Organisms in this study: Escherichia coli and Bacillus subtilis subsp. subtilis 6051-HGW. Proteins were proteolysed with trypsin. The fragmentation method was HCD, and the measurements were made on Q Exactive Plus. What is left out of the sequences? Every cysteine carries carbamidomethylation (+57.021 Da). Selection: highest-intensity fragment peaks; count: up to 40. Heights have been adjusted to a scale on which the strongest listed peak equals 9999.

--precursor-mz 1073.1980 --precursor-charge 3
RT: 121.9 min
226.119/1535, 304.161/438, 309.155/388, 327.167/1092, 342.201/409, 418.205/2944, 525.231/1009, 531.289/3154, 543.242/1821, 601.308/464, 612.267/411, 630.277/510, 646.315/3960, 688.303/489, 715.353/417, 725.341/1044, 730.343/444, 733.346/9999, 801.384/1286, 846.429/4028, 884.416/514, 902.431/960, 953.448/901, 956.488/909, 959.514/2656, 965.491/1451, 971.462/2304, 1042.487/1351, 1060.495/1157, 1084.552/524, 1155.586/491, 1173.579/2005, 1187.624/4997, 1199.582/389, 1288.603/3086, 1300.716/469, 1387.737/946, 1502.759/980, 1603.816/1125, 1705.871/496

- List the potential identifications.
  {"VLLCDEATSALDPQTTDSILDLLSDINER": 0.99}

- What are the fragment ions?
  - 304.16: y_2
- 418.21: y_3
- 531.29: y_4
- 646.32: y_5
- 733.35: y_6
- 846.43: y_7
- 959.51: y_8
- 1187.62: y_10
- 1300.72: y_11
- 1387.74: y_12
- 1502.76: y_13
- 1603.82: y_14
- 965.49: y_17²⁺
- 730.34: b_6
- 801.38: b_7
- 902.43: b_8
- 1060.50: b_10
- 1173.58: b_11
- 1288.60: b_12
- 956.49: y_17-H2O²⁺
- 884.42: b_8-H2O
- 1042.49: b_10-H2O
- 226.12: internal-PQ
- 309.16: internal-PQT-H2O
- 327.17: internal-PQT
- 342.20: internal-ILD
- 543.24: internal-PQTTD

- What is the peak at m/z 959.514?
  The m/z 959.514 peak is y_8, meaning the last 8 residues (LLSDINER), charge 1+.

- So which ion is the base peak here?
  m/z 733.346 is assigned as y_6, that is, the last 6 residues (SDINER), charge 1+.

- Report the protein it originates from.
  Methionine import ATP-binding protein MetN (metN, O32169, Bacillus subtilis), residues 161 to 189.